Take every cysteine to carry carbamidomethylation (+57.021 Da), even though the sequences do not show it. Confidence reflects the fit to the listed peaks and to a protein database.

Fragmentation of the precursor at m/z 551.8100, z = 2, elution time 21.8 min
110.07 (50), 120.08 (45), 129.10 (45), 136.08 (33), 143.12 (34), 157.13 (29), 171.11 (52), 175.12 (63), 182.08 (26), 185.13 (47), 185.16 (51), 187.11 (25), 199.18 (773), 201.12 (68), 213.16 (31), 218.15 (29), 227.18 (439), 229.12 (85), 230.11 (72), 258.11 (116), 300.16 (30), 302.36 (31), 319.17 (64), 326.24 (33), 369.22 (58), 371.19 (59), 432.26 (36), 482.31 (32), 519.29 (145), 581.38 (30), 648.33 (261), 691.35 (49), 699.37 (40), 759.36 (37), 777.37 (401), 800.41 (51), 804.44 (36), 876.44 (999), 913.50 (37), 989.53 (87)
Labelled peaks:
- y1+ +R, 175.12
- y3+ +GS, 319.17
- y4+ +L, 432.26
- y5+ +S, 519.29
- y6+ +E, 648.33
- y7+ +E, 777.37
- y8+ +V, 876.44
- y9+ +I, 989.53
- b2+ +II, 227.18
- b3+ +V, 326.24
- y7-H2O+, 759.36
- a2+, 199.18
- internal-LG-CO, 143.12
- internal-LG, 171.11
- internal-IV-CO, 185.16
- internal-SL, 201.12
- internal-IV, 213.16
- internal-VE, 229.12
Suggested sequence: IIVEESLGSR
Confidence in the match: about even, 50%
Close rivals: IIVEESIGSR (about even, 50%)
The sequence fits with Ile and with Leu.
Observed mass: 1101.605 Da

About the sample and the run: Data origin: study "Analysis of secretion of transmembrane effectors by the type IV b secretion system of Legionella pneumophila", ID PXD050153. The sample was prepared from Legionella pneumophila. Protein digestion was performed with trypsin. The measurements used Q Exactive as the mass spectrometer and HCD for fragmentation.